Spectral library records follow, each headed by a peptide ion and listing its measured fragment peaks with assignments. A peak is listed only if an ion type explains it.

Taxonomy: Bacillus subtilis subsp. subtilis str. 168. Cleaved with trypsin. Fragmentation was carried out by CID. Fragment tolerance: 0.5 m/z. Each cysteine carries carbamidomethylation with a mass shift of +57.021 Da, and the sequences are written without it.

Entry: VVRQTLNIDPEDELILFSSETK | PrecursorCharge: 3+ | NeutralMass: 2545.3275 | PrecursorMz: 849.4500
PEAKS
811.64/100 [y7 or b7];
698.34/79 [y6];
924.76/72 [y8 or b8];
783.55/38 [y20+++ or a7];
1042.36/31 [b18++];
551.32/26 [y5];
1039.68/21 [b9];
868.75/15 [y15++ or b15++];
464.26/14 [y4];
699.49/14 [y6 isotope];
1037.66/11 [y9];
859.75/10 [b15-H2O++ or y15-H2O++];
1085.91/9 [b19++]
Certainty: 99%